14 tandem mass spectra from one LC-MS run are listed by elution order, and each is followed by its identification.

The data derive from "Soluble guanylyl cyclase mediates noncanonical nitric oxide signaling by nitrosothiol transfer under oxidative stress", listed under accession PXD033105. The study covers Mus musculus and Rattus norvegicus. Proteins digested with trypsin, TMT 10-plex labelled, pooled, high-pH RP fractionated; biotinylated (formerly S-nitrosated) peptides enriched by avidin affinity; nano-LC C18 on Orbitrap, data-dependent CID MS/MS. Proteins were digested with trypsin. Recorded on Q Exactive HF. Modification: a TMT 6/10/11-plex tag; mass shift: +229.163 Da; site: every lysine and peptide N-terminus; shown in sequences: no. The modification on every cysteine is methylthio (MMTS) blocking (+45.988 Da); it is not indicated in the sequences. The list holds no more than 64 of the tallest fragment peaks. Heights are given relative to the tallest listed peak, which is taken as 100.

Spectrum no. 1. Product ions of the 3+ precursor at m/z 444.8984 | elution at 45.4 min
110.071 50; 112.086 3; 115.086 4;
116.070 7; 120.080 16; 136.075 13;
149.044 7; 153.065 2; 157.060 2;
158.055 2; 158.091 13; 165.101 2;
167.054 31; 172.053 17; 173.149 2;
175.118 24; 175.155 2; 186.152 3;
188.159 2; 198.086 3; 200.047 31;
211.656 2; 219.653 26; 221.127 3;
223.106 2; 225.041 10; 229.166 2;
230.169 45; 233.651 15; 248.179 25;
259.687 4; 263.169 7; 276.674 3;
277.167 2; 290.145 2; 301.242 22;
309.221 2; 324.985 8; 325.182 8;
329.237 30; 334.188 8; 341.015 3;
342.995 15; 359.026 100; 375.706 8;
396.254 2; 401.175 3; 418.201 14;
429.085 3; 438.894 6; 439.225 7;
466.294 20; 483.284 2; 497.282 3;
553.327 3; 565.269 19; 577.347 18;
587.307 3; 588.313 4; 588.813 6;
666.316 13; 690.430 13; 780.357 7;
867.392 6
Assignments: 110.07 -> H immonium | 112.09 -> R-NH3 immonium | 120.08 -> F immonium | 158.09 -> y1-NH3 | 175.12 -> y1 | 230.17 -> whole tag | 233.65 -> b2++ | 277.17 -> b3++ | 290.15 -> y2 | 301.24 -> a1 | 325.18 -> b4-H2O++ | 329.24 -> b1 | 334.19 -> b4++ | 375.71 -> b5-H2O++ | 401.18 -> y3-NH3 | 418.20 -> y3 | 438.89 -> prec-H2O+++ | 439.23 -> prec-NH3+++ | 466.29 -> b2 | 553.33 -> b3 | 565.27 -> y4 | 666.32 -> y5 | 780.36 -> y6 | 867.39 -> y7
Possible sequences:
1. VHSNTFQDR	0.99
PTMs: only the fixed ones
Chemical formula: C54[13C]4H90N17[15N]O18
Precursor error: -3.8 ppm
Intensity explained: 47%

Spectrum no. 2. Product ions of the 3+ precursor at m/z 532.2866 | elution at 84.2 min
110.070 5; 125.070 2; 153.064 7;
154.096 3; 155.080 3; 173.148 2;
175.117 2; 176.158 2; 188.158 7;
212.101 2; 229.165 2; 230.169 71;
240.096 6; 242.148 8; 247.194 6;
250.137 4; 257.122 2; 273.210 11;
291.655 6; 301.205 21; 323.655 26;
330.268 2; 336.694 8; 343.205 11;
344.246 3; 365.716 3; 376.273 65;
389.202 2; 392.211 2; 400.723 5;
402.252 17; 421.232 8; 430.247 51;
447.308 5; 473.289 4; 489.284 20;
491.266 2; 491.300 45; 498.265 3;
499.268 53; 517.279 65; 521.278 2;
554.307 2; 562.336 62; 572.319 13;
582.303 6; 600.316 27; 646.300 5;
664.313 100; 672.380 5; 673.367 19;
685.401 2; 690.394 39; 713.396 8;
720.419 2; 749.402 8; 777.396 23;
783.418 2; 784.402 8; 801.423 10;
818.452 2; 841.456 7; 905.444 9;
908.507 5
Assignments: 230.17 -> whole tag | 242.15 -> LQ internal | 257.12 -> QQ internal | 273.21 -> a1 | 301.21 -> b1 | 336.69 -> y4-H2O++ | 376.27 -> y1 | 400.72 -> y5-H2O++ | 402.25 -> a2 | 430.25 -> b2 | 473.29 -> y2-H2O | 489.28 -> a3 | 491.30 -> y2 | 499.27 -> b3-H2O | 517.28 -> b3 | 562.34 -> y3 | 600.32 -> b4-CH4SO | 646.30 -> b4-H2O | 664.31 -> b4 | 672.38 -> y4-H2O | 673.37 -> y4-NH3 | 690.39 -> y4 | 713.40 -> b5-CH4SO | 749.40 -> a5 | 777.40 -> b5 | 801.42 -> y5-NH3 | 818.45 -> y5 | 841.46 -> b6-CH4SO
Possible sequences:
1. AESM[+15.9949]LQQADK	0.99
PTMs: oxidation on M4
Chemical formula: C61[13C]8H117N15[15N]2O23S
Precursor error: -3.7 ppm
Intensity explained: 81%

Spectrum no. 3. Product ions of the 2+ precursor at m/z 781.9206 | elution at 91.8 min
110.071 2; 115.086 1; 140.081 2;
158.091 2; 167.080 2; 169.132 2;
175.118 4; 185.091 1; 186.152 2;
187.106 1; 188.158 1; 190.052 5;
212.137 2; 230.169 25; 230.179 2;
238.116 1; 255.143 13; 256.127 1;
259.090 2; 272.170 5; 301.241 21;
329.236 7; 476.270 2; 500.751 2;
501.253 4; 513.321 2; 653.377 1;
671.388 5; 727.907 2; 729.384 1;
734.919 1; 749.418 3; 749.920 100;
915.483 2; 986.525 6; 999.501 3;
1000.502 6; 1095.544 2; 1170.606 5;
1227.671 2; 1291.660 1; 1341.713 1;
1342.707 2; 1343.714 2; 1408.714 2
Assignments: 158.09 -> y1-NH3 | 175.12 -> y1 | 230.17 -> whole tag | 255.14 -> y2-NH3 | 272.17 -> y2 | 301.24 -> a1 | 329.24 -> b1 | 476.27 -> b2 | 513.32 -> b3-CH4SO | 671.39 -> b5-CH4SO | 729.38 -> y7 | 749.92 -> prec-CH4SO++ | 915.48 -> y9 | 986.53 -> y10 | 1095.54 -> b9 | 1170.61 -> y12-CH4SO | 1227.67 -> b11-CH4SO | 1291.66 -> b11
Possible sequences:
1. VM[+15.9949]TASVSSSPVPR	0.99
PTMs: oxidation on M2
Chemical formula: C63[13C]4H116N17[15N]O22S
Precursor error: -4.5 ppm
Intensity explained: 79%

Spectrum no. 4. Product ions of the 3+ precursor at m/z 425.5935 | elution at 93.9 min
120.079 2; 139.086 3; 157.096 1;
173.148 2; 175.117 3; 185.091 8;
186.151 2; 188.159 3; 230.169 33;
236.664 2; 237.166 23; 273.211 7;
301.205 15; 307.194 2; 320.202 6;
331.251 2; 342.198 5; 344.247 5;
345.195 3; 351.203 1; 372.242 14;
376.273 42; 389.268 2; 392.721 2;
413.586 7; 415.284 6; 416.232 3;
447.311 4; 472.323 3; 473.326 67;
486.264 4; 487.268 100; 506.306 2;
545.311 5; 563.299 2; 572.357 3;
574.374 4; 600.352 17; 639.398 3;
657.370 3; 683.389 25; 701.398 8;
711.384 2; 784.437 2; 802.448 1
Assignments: 230.17 -> whole tag | 237.17 -> y2++ | 273.21 -> a1 | 301.21 -> b1 | 344.25 -> a2 | 372.24 -> b2 | 376.27 -> y1 | 473.33 -> y2 | 487.27 -> b3 | 572.36 -> a4 | 574.37 -> y3 | 600.35 -> b4 | 683.39 -> b5-H2O | 701.40 -> b5 | 784.44 -> b6-H2O | 802.45 -> b6
Possible sequences:
1. AADITTPK	0.99
PTMs: only the fixed ones
Chemical formula: C51[13C]8H101N11[15N]2O17
Precursor error: -4.8 ppm
Intensity explained: 80%

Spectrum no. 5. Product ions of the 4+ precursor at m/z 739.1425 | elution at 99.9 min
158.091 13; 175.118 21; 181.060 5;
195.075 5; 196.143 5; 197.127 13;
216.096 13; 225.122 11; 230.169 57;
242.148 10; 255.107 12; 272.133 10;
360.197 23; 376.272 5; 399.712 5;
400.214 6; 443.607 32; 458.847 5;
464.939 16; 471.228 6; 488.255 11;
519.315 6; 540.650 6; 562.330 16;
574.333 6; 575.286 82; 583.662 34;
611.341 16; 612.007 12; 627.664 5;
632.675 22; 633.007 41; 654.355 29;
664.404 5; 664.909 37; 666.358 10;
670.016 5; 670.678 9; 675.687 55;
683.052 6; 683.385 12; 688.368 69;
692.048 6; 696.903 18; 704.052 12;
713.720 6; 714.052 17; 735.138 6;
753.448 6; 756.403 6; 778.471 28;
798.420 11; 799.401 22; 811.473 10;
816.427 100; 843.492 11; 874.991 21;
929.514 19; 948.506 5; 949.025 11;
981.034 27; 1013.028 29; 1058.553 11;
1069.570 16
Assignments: 158.09 -> y1-NH3 | 175.12 -> y1 | 216.10 -> SQ internal | 230.17 -> whole tag | 242.15 -> IQ internal | 272.13 -> y2-NH3 | 360.20 -> y3 | 399.71 -> y7-H2O++ | 400.21 -> LSQA internal | 464.94 -> b6+++ | 471.23 -> y4-NH3 | 488.26 -> y4 | 540.65 -> b8+++ | 575.29 -> y5 | 583.66 -> b9+++ | 632.68 -> b10+++ | 633.01 -> b10+++ iso1 | 675.69 -> b11+++ | 688.37 -> y6 | 696.90 -> b6++ | 753.45 -> b7++ | 798.42 -> y7-H2O | 799.40 -> y7-NH3 | 816.43 -> y7 | 874.99 -> b9++ | 929.51 -> y8 | 948.51 -> b10++ | 1013.03 -> b11++ | 1058.55 -> y9 | 1069.57 -> b12++
Possible sequences:
1. KKM[+15.9949]EGDLNEM[+15.9949]EIQLSQANR	0.99
PTMs: oxidation on M3 and oxidation on M10
Chemical formula: C115[13C]12H216N31[15N]3O41S2
Precursor error: -7.0 ppm
Intensity explained: 65%

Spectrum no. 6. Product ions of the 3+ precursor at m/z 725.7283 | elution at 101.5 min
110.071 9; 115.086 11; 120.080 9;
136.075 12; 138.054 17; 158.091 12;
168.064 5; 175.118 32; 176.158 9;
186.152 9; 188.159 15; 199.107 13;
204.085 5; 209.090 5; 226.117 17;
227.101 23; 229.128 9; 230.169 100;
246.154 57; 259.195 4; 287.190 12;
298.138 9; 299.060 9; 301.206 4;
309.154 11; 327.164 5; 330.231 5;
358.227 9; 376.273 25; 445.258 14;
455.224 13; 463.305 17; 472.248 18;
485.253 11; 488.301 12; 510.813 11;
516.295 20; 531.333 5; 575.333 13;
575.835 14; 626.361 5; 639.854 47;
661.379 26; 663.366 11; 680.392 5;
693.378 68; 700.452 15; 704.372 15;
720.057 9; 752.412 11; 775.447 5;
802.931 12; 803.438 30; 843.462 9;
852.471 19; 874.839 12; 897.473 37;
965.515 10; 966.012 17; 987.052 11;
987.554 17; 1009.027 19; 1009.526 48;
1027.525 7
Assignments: 120.08 -> F immonium | 158.09 -> y1-NH3 | 175.12 -> y1 | 229.13 -> y2-NH3 | 230.17 -> whole tag | 246.15 -> y2 | 259.20 -> a1 | 287.19 -> b1 | 298.14 -> PEA internal | 309.15 -> PQT-H2O internal | 327.16 -> PQT internal | 330.23 -> a2 | 358.23 -> b2 | 445.26 -> b3 | 455.22 -> y4-NH3 | 472.25 -> y4 | 488.30 -> a4 | 510.81 -> b6++ | 516.30 -> b4 | 575.33 -> b7++ | 575.84 -> b7++ iso1 | 639.85 -> b8++ | 663.37 -> b5 | 720.06 -> prec-NH3+++ | 752.41 -> b10++ | 802.93 -> b11++ | 843.46 -> b12-H2O++ | 852.47 -> b12++ | 897.47 -> y8 | 965.52 -> b14++ | 966.01 -> b14++ iso1
Possible sequences:
1. GASAFKEEPQTVPEAR	0.99
PTMs: only the fixed ones
Chemical formula: C90[13C]8H157N23[15N]2O30
Precursor error: -4.9 ppm
Intensity explained: 53%

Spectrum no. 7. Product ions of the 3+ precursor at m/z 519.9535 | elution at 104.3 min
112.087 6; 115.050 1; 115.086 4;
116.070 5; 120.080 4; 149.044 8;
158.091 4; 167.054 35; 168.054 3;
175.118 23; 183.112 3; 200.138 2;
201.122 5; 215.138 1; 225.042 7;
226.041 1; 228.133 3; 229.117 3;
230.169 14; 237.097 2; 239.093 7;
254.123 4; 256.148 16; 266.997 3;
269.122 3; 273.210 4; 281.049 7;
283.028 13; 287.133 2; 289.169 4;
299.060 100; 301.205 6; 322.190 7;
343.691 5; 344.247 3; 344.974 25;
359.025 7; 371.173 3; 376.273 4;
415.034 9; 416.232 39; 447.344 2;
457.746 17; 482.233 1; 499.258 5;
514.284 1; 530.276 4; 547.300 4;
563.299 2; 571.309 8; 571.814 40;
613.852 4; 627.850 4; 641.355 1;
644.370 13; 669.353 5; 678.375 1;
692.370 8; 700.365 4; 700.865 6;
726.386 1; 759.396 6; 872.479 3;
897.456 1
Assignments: 112.09 -> R-NH3 immonium | 158.09 -> y1-NH3 | 175.12 -> y1 | 230.17 -> whole tag | 273.21 -> a1 | 287.13 -> y2-NH3 | 301.21 -> b1 | 343.69 -> b4++ | 416.23 -> b2 | 457.75 -> b6++ | 499.26 -> DNRL internal | 514.28 -> b7++ | 530.28 -> b3 | 563.30 -> y9-NH3++ | 571.31 -> b8++ | 571.81 -> y9++ | 627.85 -> b9++ | 644.37 -> y5 | 669.35 -> b4-NH3 | 692.37 -> b10++ | 759.40 -> y6 | 872.48 -> y7 | 897.46 -> b6-NH3
Possible sequences:
1. ADNRLDINLER	0.99
PTMs: only the fixed ones
Chemical formula: C62[13C]4H113N20[15N]O22
Precursor error: -5.6 ppm
Intensity explained: 40%

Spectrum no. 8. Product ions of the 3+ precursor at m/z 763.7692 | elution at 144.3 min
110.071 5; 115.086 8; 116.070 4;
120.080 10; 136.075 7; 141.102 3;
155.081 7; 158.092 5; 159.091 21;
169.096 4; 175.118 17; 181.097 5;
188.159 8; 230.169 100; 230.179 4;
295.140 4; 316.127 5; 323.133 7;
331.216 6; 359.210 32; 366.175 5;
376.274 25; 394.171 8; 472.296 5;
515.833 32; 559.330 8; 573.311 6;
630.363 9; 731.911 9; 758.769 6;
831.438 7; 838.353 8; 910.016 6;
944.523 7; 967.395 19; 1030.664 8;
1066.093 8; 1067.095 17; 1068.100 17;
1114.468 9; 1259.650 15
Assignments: 159.09 -> W immonium | 230.17 -> whole tag | 331.22 -> a1 | 359.21 -> b1 | 376.27 -> y1 | 472.30 -> b2 | 515.83 -> y5++ | 559.33 -> b3 | 630.36 -> b4 | 831.44 -> b6 | 944.52 -> b7 | 1030.66 -> y5 | 1259.65 -> b9
Possible sequences:
1. EISANSIWEPEKAK	0.99
PTMs: only the fixed ones
Chemical formula: C95[13C]12H172N21[15N]3O30
Precursor error: -5.5 ppm
Intensity explained: 55%

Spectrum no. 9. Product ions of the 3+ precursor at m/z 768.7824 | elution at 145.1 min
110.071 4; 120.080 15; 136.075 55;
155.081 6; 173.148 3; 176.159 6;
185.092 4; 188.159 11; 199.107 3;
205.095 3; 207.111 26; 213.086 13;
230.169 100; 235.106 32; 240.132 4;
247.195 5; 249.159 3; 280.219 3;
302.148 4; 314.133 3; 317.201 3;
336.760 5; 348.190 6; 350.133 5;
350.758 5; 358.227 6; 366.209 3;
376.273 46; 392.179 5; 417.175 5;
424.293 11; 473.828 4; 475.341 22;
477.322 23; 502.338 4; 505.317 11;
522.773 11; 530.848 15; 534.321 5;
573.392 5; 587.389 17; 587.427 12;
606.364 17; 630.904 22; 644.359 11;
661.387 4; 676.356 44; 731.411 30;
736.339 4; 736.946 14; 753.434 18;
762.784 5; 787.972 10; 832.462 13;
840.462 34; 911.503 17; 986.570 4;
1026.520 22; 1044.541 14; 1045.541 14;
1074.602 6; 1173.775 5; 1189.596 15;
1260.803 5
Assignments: 120.08 -> F immonium | 230.17 -> whole tag | 314.13 -> PDT internal | 350.76 -> b2++ | 366.21 -> y4++ | 376.27 -> y1 | 424.29 -> b3++ | 473.83 -> b4++ | 502.34 -> b5++ | 505.32 -> y2 | 522.77 -> y7++ | 530.85 -> b6++ | 587.39 -> b7++ | 587.43 -> b1 | 630.90 -> b8++ | 731.41 -> y4 | 736.95 -> b10++ | 762.78 -> prec-H2O+++ | 832.46 -> y5 | 1026.52 -> y7-H2O | 1044.54 -> y7 | 1045.54 -> y7 iso1 | 1173.78 -> b7 | 1260.80 -> b8
Possible sequences:
1. KIFVGGLSPDTPEEK	0.99
PTMs: only the fixed ones
Chemical formula: C97[13C]12H177N20[15N]3O30
Precursor error: -4.0 ppm
Intensity explained: 47%

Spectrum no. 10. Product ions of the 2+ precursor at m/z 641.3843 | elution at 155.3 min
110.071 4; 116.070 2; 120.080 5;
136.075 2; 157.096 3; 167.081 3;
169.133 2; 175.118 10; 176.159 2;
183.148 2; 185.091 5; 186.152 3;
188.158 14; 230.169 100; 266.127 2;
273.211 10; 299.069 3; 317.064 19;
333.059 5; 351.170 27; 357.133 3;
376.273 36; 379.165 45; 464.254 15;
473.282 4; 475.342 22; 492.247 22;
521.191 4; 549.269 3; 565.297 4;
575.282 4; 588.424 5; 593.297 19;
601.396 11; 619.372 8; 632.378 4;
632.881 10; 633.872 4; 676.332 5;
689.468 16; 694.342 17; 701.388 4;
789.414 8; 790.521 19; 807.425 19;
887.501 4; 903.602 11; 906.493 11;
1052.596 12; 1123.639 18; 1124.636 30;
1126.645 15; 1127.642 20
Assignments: 230.17 -> whole tag | 351.17 -> a1 | 376.27 -> y1 | 379.17 -> b1 | 464.25 -> a2 | 475.34 -> y2 | 492.25 -> b2 | 565.30 -> a3 | 575.28 -> b3-H2O | 588.42 -> y3 | 593.30 -> b3 | 632.38 -> prec-H2O++ | 676.33 -> b4-H2O | 689.47 -> y4 | 694.34 -> b4 | 789.41 -> b5-H2O | 790.52 -> y5 | 807.43 -> b5 | 903.60 -> y6 | 906.49 -> b6
Possible sequences:
1. CLTTIVK	0.99
PTMs: only the fixed ones
Chemical formula: C51[13C]8H106N10[15N]2O14S2
Precursor error: -4.8 ppm
Intensity explained: 62%

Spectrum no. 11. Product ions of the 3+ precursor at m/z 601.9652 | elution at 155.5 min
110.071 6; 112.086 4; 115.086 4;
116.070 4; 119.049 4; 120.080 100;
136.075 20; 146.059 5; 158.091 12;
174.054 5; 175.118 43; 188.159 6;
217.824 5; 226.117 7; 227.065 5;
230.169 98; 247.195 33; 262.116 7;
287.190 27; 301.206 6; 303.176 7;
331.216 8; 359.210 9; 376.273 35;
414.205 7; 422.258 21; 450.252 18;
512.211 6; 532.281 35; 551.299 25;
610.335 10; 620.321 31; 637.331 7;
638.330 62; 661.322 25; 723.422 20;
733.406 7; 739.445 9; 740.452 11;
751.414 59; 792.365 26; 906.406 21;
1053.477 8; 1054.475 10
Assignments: 112.09 -> R-NH3 immonium | 120.08 -> F immonium | 136.08 -> Y immonium | 158.09 -> y1-NH3 | 175.12 -> y1 | 230.17 -> whole tag | 262.12 -> FN internal | 287.19 -> b1 | 303.18 -> y2 | 414.21 -> y3-NH3 | 422.26 -> a2 | 450.25 -> b2 | 532.28 -> y4 | 551.30 -> b3 | 610.34 -> a4 | 620.32 -> b4-H2O | 638.33 -> b4 | 661.32 -> y5 | 723.42 -> a5 | 733.41 -> b5-H2O | 751.41 -> b5 | 792.37 -> y6 | 906.41 -> y7 | 1053.48 -> y8 | 1054.48 -> y8 iso1
Possible sequences:
1. GYTSIFNMETQQR	0.99
PTMs: only the fixed ones
Chemical formula: C75[13C]4H123N20[15N]O25S
Precursor error: -4.8 ppm
Intensity explained: 80%

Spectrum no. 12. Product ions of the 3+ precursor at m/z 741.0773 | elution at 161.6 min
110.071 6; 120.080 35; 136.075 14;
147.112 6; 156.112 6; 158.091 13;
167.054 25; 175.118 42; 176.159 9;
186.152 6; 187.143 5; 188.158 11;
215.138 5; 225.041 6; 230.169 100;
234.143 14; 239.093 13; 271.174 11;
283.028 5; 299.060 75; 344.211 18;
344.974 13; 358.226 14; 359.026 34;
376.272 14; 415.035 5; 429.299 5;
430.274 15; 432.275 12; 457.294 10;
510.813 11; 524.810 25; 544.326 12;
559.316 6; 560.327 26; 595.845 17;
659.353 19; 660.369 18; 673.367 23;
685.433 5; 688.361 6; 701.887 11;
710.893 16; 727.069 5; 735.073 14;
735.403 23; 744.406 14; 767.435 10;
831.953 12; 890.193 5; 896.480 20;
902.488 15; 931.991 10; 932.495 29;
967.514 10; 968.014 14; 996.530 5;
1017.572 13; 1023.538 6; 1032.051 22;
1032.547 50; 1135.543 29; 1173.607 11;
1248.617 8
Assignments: 120.08 -> F immonium | 158.09 -> y1-NH3 | 175.12 -> y1 | 230.17 -> whole tag | 271.17 -> y2-NH3 | 358.23 -> b1 | 430.27 -> y4 | 524.81 -> b5++ | 559.32 -> y5 | 560.33 -> b6++ | 595.85 -> b7++ | 660.37 -> b8++ | 688.36 -> y6 | 701.89 -> b9-H2O++ | 710.89 -> b9++ | 735.07 -> prec-H2O+++ | 735.40 -> prec-NH3+++ | 767.44 -> b10++ | 831.95 -> b11++ | 896.48 -> b12++ | 902.49 -> y8 | 931.99 -> b13++ | 932.50 -> y15++ | 967.51 -> b14++ | 968.01 -> b14++ iso1 | 1173.61 -> y11
Possible sequences:
1. QGKFEAAETLEEAALR	0.99
PTMs: only the fixed ones
Chemical formula: C92[13C]8H163N23[15N]2O31
Precursor error: -2.5 ppm
Intensity explained: 49%

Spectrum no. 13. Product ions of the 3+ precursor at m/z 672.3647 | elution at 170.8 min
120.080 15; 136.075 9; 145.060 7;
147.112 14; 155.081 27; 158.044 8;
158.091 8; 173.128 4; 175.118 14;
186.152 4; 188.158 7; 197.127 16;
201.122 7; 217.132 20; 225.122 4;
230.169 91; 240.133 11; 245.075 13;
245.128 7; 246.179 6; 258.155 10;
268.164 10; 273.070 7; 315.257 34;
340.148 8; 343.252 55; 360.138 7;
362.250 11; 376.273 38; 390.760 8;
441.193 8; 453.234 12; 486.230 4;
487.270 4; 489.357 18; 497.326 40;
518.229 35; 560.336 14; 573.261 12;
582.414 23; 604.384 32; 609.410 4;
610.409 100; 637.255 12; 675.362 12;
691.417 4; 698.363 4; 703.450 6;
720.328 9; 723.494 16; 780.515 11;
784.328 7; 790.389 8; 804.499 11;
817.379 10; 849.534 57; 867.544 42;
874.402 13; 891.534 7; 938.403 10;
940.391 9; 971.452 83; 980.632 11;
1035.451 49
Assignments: 120.08 -> F immonium | 145.06 -> GS internal | 155.08 -> PG internal | 158.09 -> y1-NH3 | 173.13 -> SI-CO internal | 175.12 -> y1 | 201.12 -> SI internal | 217.13 -> PF-CO internal | 230.17 -> whole tag | 245.13 -> PF internal | 258.16 -> y2-CH4SO | 268.16 -> PGL internal | 315.26 -> a1 | 343.25 -> b1 | 441.19 -> y7++ | 486.23 -> y9-CH4SO++ | 497.33 -> b3 | 518.23 -> y9++ | 573.26 -> y5-CH4SO | 582.41 -> a4 | 610.41 -> b4 | 637.26 -> y5 | 720.33 -> y6-CH4SO | 723.49 -> b5 | 780.52 -> b6 | 784.33 -> y6 | 817.38 -> y7-CH4SO | 849.53 -> b7-H2O | 867.54 -> b7 | 874.40 -> y8-CH4SO | 938.40 -> y8 | 971.45 -> y9-CH4SO | 980.63 -> b8 | 1035.45 -> y9
Possible sequences:
1. LPGLIGSIPGPFGEEM[+15.9949]R	0.99
PTMs: oxidation on M16
Chemical formula: C88[13C]4H148N21[15N]O26S
Precursor error: -1.9 ppm
Intensity explained: 73%

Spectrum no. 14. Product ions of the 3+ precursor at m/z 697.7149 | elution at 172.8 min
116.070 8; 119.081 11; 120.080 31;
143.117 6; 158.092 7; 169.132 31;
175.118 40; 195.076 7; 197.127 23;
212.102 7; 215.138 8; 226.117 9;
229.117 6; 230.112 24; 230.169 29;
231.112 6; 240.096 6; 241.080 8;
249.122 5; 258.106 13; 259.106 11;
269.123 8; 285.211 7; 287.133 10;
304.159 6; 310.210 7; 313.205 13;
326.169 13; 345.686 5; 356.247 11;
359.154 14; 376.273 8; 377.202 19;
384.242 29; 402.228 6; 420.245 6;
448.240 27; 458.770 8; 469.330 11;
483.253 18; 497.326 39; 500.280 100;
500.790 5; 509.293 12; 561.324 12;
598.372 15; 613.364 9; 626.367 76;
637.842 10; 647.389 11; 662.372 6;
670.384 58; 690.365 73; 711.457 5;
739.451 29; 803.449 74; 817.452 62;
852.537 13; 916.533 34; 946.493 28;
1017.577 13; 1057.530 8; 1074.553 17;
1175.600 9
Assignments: 120.08 -> F immonium | 158.09 -> y1-NH3 | 169.13 -> PV-CO internal | 175.12 -> y1 | 197.13 -> PV internal | 212.10 -> TQ-H2O internal | 215.14 -> LT internal | 229.12 -> VE internal | 230.11 -> TQ internal | 230.17 -> whole tag | 240.10 -> QE-H2O internal | 258.11 -> QE internal | 287.13 -> y2-NH3 | 304.16 -> y2 | 310.21 -> IPV internal | 326.17 -> PVE internal | 359.15 -> TQE internal | 377.20 -> b1 | 384.24 -> b2-CH4SO | 420.25 -> a2 | 448.24 -> b2 | 483.25 -> y4-NH3 | 497.33 -> b3-CH4SO | 500.28 -> y4 | 561.32 -> b3 | 613.36 -> y5 | 626.37 -> b4-CH4SO | 662.37 -> a4 | 670.38 -> y6 | 690.37 -> b4 | 739.45 -> b5-CH4SO | 803.45 -> b5 | 817.45 -> y7 | 852.54 -> b6-CH4SO | 916.53 -> b6 | 946.49 -> y8 | 1017.58 -> b7 | 1057.53 -> y9-NH3 | 1074.55 -> y9 | 1175.60 -> y10
Possible sequences:
1. M[+15.9949]ALELLTQEFGIPVER	0.99
PTMs: oxidation on M1
Chemical formula: C91[13C]4H156N21[15N]O28S
Precursor error: -2.7 ppm
Intensity explained: 83%